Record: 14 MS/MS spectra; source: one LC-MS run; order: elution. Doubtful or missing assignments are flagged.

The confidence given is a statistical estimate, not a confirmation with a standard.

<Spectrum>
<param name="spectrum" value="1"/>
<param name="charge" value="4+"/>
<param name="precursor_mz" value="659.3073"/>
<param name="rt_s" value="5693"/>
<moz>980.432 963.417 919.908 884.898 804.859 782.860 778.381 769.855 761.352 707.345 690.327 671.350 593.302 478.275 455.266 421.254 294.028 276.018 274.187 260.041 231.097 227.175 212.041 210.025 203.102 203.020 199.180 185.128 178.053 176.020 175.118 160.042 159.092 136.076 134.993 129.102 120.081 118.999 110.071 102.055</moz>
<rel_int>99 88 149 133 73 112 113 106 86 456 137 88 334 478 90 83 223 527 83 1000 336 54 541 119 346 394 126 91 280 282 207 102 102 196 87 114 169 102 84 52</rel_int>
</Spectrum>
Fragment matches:
102.055 immonium E
110.071 immonium H
120.081 immonium F
159.092 immonium W
175.118 y1
203.102 a2
231.097 b2
274.187 y2
421.254 y3
478.275 y4
593.302 y5
707.345 y6
761.352 y7-NH3
778.381 y7
782.860 b14-H2O++
884.898 b16++
919.908 b17-NH3++
963.417 y9-NH3
980.432 y9
Best candidate: TEMDWVLKHSGPNSADSANDGFVR via the M+1 peak (confidence 90%)
Molecular formula: C112H169N33O39S | Intensity explained: 43% | Bonds covered: 10 of 23 | Taxon: Homo sapiens | Order not fixed by the main ion series: T1-E2, M3-A15

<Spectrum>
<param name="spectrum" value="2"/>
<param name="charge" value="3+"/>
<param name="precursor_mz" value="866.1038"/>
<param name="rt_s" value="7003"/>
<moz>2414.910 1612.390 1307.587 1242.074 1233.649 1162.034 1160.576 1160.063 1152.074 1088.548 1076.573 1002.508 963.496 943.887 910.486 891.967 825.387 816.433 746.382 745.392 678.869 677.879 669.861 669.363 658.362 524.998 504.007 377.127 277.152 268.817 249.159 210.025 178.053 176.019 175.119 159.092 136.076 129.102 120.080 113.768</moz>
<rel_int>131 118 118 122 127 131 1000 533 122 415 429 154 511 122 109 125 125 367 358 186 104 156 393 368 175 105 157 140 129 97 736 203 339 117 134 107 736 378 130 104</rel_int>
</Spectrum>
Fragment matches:
120.080 immonium F
136.076 immonium Y
159.092 immonium W
175.119 y1
249.159 a2
277.152 b2
658.362 y6
745.392 y7
816.433 y8
963.496 y9
1076.573 y10
1160.063 y22++
Best candidate: LYGSGDQEAWQKGVLFASGQNLAR via the M+1 peak (confidence 80%)

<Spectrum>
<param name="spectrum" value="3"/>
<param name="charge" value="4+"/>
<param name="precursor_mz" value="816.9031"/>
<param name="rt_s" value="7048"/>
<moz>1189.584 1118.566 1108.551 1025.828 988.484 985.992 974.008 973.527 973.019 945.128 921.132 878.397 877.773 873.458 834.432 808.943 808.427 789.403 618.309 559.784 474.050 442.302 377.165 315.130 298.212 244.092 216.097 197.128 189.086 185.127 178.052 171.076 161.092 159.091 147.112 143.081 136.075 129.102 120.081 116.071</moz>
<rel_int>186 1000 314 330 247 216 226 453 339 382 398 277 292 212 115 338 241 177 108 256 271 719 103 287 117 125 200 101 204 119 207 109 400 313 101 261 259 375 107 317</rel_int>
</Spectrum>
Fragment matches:
129.102 y1-H2O
147.112 y1
159.091 immonium W
161.092 a2
171.076 b2-H2O
189.086 b2
315.130 NEA internal
442.302 y4
789.403 y7
834.432 y21+++
921.132 y23+++
1025.828 y26+++
Best candidate: STNEAMEWMNNKLNLQNKQSLTMDPVVK via the M+1 peak (confidence 60%)

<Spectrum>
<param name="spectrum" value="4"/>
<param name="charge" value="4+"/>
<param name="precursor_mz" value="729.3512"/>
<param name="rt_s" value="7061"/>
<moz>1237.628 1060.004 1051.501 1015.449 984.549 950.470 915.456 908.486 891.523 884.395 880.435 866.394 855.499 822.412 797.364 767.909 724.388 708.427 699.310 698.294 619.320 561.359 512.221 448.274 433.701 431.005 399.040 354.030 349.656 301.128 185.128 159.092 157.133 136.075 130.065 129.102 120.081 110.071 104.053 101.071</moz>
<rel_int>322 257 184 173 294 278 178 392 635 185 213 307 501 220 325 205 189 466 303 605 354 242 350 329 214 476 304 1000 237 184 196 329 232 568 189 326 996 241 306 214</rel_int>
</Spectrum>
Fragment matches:
101.071 immonium Q
104.053 immonium M
110.071 immonium H
120.081 immonium F
129.102 y1-H2O
136.075 immonium Y
159.092 immonium W
301.128 b2
349.656 b6++
433.701 b8-H2O++
448.274 y4
512.221 b5
561.359 y5
698.294 b6
708.427 y6
797.364 b7
822.412 y15++
855.499 y7
866.394 b8-H2O
884.395 b8
950.470 y18++
1015.449 b9
Best candidate: HYGPGWVSMANAGKDTN[+0.9840]GSQFFITTVK (confidence 75%) / HYGPGWVSMANAGKDTNGSQ[+0.9840]FFITTVK (confidence 10%)
The fragments leave the site open.
Taxon: Homo sapiens

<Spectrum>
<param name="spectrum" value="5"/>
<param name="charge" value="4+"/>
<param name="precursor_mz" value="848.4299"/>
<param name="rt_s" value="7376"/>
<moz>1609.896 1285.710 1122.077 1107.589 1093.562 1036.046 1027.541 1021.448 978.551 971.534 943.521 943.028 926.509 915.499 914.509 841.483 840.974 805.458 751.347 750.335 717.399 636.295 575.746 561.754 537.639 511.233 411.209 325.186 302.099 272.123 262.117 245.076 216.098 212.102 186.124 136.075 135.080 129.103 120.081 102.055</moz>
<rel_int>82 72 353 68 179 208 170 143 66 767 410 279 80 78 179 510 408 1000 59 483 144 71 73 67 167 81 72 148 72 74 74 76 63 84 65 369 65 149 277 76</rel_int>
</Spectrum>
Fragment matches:
102.055 immonium E
120.081 immonium F
129.103 y1-H2O
136.075 immonium Y
186.124 GK internal
212.102 PN internal
216.098 TN internal
245.076 DE internal
262.117 GGF internal
272.123 VGD internal
302.099 GDE internal
325.186 PNI internal
805.458 y14++
840.974 y15++
841.483 y15++ isotope
914.509 y16++
943.028 y17++
943.521 y17++ isotope
971.534 y18++
1027.541 y19-NH3++
1036.046 y19++
1093.562 y20++
1122.077 y21++
1285.710 y11
1609.896 y14
Best candidate: [+42.0106]-EKYGKDATNVGDEGGFAPNILENKEGLELLK (confidence 85%)
Molecular formula: C149H236N38O52 | Intensity explained: 78% | Bonds covered: 9 of 30 | Taxon: Homo sapiens | Order not fixed by the main ion series: E1-V10, P18-I20, L21-K31

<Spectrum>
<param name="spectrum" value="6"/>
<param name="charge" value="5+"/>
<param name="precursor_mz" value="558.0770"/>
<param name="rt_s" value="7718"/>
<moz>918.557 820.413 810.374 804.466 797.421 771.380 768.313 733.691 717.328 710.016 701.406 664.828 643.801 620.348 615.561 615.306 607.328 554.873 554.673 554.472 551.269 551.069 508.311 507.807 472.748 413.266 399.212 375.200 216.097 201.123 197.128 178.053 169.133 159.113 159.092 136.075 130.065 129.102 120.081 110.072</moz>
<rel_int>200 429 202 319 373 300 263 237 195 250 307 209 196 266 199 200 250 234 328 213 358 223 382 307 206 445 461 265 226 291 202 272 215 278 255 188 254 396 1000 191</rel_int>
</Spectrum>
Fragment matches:
110.072 immonium H
120.081 immonium F
136.075 immonium Y
159.092 immonium W
375.200 y3
554.472 p-H2O^5
554.673 p-NH3^5
554.873 p-NH3^5 isotope
643.801 y10++
768.313 y6
810.374 y12++
Best candidate: [+42.0106]-ATNFLAHEKIWFDKFKYDDAER (confidence 60%)

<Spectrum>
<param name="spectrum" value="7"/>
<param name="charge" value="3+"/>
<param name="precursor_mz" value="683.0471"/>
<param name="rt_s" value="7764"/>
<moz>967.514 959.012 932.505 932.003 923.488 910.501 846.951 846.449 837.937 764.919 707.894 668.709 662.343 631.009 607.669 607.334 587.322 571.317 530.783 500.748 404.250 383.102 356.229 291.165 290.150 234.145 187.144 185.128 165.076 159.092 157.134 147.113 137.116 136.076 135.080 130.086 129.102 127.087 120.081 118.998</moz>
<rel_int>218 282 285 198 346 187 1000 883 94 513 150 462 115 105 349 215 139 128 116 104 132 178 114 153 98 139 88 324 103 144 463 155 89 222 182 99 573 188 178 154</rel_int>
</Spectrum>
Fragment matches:
129.102 a1
130.086 y1-NH3
136.076 immonium Y
147.113 y1
234.145 y2
291.165 y3
356.229 b3
404.250 y4
530.783 y9++
587.322 y10++
607.334 y15+++
607.669 y15+++ isotope
631.009 y16+++
662.343 y6
707.894 y12++
764.919 y13++
837.937 y14-NH3++
846.449 y14++
846.951 y14++ isotope
910.501 y15++
Best candidate: [+43.0058]-LAKYNQLLRIEEELGSK (confidence 85%) / LAK[+43.0058]YNQLLRIEEELGSK (confidence 10%)
The fragments leave the site open.
Molecular formula: C90H151N25O29 | Intensity explained: 56% | Bonds covered: 12 of 16 | Taxon: Homo sapiens | Order not fixed by the main ion series: Q6-L7, R9-E11

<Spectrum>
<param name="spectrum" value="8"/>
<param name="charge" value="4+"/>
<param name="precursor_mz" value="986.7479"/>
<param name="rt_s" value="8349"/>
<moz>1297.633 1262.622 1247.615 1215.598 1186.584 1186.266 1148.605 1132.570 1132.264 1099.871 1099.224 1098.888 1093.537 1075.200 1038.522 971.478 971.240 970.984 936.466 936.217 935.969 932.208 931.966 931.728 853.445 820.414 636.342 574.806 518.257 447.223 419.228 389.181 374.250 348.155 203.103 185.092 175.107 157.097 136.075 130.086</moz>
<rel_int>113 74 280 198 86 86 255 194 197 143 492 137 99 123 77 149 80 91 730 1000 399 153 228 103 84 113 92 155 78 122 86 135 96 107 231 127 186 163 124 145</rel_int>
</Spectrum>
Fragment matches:
136.075 immonium Y
175.107 a2
185.092 b2-H2O
203.103 b2
348.155 PSY internal
374.250 y3
419.228 VAFT internal
447.223 PSYV internal
518.257 PSYVA internal
574.806 y10++
636.342 y5
935.969 y34++++
936.217 y34++++ isotope
936.466 y34++++ 2nd isotope
1038.522 y19++
1075.200 y29+++
1098.888 y30+++
1099.224 y30+++ isotope
1148.605 y10
1186.266 y32+++
1247.615 y34+++
Best candidate: TTPSYVAFTDTERLIGDAAKNQVAMNPTNTVFDAKR via the M+1 peak (confidence 60%)

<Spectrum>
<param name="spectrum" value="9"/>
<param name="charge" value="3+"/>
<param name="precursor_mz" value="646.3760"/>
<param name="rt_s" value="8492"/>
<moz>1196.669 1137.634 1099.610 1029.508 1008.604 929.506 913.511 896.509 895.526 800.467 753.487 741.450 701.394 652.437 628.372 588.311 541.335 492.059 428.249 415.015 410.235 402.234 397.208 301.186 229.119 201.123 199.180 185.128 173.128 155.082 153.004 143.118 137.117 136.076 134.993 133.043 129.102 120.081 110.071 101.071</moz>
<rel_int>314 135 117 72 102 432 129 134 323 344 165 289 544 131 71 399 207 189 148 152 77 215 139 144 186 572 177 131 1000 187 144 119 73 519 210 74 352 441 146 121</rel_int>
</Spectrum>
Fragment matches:
129.102 y1-H2O
155.082 PG internal
173.128 a2
201.123 b2
229.119 EV internal
301.186 y3
397.208 PGIE internal
402.234 y4
428.249 GEKL internal
588.311 y5
628.372 b6
701.394 y6
741.450 b7
800.467 y7
895.526 b9
929.506 y8
1008.604 b10
1099.610 y10
1137.634 b11
1196.669 y11
Best candidate: TVGEKLLPGIEVLWTGPK (confidence 99%)
Molecular formula: C91H149N21O25 | Intensity explained: 64% | Bonds covered: 11 of 17 | Taxon: Homo sapiens | Order not fixed by the main ion series: T1-V2, G3-L6, G16-K18

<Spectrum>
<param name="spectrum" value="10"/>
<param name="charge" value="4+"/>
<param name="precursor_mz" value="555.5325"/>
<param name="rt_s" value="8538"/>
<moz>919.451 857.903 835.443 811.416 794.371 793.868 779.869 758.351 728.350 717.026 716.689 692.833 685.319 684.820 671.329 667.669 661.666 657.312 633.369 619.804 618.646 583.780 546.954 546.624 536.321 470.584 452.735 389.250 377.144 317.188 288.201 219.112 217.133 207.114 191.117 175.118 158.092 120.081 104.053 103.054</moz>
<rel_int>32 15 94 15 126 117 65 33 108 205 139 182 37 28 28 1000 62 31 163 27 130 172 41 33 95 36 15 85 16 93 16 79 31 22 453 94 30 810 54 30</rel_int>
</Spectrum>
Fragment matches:
104.053 immonium M
120.081 immonium F
158.092 y1-NH3
175.118 y1
191.117 a2
219.112 b2
288.201 y2
317.188 y5++
389.250 y3
470.584 y11+++
536.321 y4
546.624 y13+++
546.954 y13+++ isotope
618.646 y15+++
633.369 y5
667.669 y16+++
692.833 b11++
716.689 y17+++
717.026 y17+++ isotope
728.350 b12++
793.868 b13++
794.371 b13++ isotope
835.443 y7
Best candidate: AFFSEVERRFDAMPFTLR (confidence 99%)
Molecular formula: C102H151N27O27S | Intensity explained: 86% | Bonds covered: 12 of 17 | Taxon: Homo sapiens | Order not fixed by the main ion series: S4-E5, V6-E7, R8-D11

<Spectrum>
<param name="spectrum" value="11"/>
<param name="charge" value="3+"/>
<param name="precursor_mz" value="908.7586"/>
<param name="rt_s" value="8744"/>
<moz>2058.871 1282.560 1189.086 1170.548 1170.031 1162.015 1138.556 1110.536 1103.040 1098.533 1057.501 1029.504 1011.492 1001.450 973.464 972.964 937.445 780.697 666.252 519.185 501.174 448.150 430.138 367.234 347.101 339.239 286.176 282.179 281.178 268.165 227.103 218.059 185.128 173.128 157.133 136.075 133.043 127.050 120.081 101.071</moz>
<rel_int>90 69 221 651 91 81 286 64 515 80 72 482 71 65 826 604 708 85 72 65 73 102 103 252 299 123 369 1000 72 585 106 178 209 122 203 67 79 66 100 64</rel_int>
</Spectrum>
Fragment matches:
101.071 immonium Q
120.081 immonium F
133.043 a1
157.133 IA-CO internal
185.128 IA internal
218.059 b2
282.179 IAP internal
347.101 b3
430.138 b4-H2O
448.150 b4
501.174 b5-H2O
519.185 b5
666.252 b6
937.445 y14++
972.964 y15++
973.464 y15++ isotope
1029.504 y16++
1103.040 y17++
1138.556 y18++
1189.086 y19++
Best candidate: C[+57.0215]GETAFIAPQC[+57.0215]EMIPIEWVC[+57.0215]RR via the M+1 peak (confidence 90%)
Molecular formula: C117H183N33O34S4 | Intensity explained: 66% | Bonds covered: 7 of 21 | Taxon: Homo sapiens | Order not fixed by the main ion series: C1-G2, P9-R22

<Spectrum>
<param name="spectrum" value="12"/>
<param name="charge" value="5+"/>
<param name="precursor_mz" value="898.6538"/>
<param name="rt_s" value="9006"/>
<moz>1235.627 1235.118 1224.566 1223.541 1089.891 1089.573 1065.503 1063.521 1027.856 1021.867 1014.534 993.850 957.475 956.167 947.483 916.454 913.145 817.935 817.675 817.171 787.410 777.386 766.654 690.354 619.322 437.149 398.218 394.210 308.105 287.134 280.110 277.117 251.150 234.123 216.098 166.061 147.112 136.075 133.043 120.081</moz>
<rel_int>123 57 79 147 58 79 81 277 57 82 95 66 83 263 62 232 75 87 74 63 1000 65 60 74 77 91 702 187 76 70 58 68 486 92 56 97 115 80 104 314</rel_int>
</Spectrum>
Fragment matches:
120.081 immonium F
133.043 immonium C(cam)
136.075 immonium Y
147.112 y1
216.098 TN internal
251.150 b2
277.117 FE internal
280.110 C[+57.0215]F-CO internal
287.134 TNA internal
308.105 C[+57.0215]F internal
394.210 y7++
398.218 b3
437.149 C[+57.0215]FE internal
619.322 y5
690.354 y6
787.410 y7
913.145 b25+++
916.454 y8
956.167 b26+++
993.850 b27+++
1014.534 b9
1063.521 y9
1223.541 y10
Best candidate: IHFPLATYAPVISAEKAYHEQLSVAEITNAC[+57.0215]FEPANQMVK via the M+1 peak (confidence 90%)
Molecular formula: C203H311N51O60S2 | Intensity explained: 78% | Bonds covered: 13 of 39 | Order not fixed by the main ion series: I1-H2, P4-A9, P10-A25, T28-A30, N36-V39

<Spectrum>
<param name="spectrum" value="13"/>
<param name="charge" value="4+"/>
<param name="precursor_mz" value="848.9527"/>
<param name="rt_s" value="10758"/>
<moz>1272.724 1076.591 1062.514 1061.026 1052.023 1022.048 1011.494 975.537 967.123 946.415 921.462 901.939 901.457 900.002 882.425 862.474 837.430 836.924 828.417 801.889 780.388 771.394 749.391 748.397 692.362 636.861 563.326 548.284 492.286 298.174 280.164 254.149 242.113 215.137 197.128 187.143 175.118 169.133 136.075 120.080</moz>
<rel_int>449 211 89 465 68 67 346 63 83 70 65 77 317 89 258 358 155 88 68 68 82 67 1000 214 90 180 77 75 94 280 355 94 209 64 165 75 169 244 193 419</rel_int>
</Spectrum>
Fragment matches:
120.080 immonium F
136.075 immonium Y
169.133 VP-CO internal
175.118 y1
187.143 TL-CO internal
197.128 VP internal
215.137 TL internal
254.149 GVP internal
280.164 PVT-H2O internal
298.174 PVT internal
492.286 y4
563.326 y5
636.861 y12++
692.362 y6
749.391 y7
771.394 b16-H2O++
780.388 b16++
828.417 b17-NH3++
836.924 b17++
837.430 b17++ isotope
862.474 y8
901.457 b18++
975.537 y9
1011.494 b20++
1052.023 b21-H2O++
1061.026 b21++
1076.591 y10
1272.724 y12
Best candidate: DSAGQKGTGKWTAISALEYGVPVTLIGEAVFAR (confidence 90%)
Molecular formula: C153H242N40O47 | Intensity explained: 82% | Bonds covered: 13 of 32 | Taxon: Homo sapiens | Order not fixed by the main ion series: D1-A16, Y19-G20, P22-V23, V30-A32

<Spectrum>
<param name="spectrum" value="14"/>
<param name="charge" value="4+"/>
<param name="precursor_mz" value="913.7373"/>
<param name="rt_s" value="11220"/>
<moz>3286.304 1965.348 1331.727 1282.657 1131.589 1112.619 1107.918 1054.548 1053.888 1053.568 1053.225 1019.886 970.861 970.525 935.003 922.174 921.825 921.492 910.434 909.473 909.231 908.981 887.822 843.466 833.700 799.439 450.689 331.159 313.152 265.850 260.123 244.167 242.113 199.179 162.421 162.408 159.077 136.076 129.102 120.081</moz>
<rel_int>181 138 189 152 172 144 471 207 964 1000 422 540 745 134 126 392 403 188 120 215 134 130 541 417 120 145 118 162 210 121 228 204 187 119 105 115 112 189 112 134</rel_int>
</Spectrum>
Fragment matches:
120.081 immonium F
129.102 y1-H2O
136.076 immonium Y
159.077 b2
242.113 b3-H2O
244.167 y2
260.123 b3
313.152 b4-H2O
331.159 b4
909.231 p-H2O++++
909.473 p-NH3++++
921.825 y25+++
935.003 y17++
970.861 y26+++
1019.886 y27+++
1053.568 y28+++
1107.918 y29+++
1112.619 y20++
1131.589 y30+++
1331.727 y24++
Best candidate: TGTAYTFFTPNNIKQVSDLISVLREAN[+0.9840]QAINPK (confidence 35%) / TGTAYTFFTPNNIKQVSDLISVLREANQAIN[+0.9840]PK (confidence 30%) / TGTAYTFFTPNNIKQVSDLISVLREANQ[+0.9840]AINPK (confidence 20%)
The fragments leave the site open.
Taxon: Homo sapiens

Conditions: The sample under study is from Homo sapiens. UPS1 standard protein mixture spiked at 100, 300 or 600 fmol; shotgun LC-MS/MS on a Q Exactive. Conditions of this sample: material: UPS1 protein standard spike-in; dose: 100 fmol UPS1; method: Q Exactive shotgun LC-MS/MS. For digestion, trypsin was used. Fragmentation | HCD.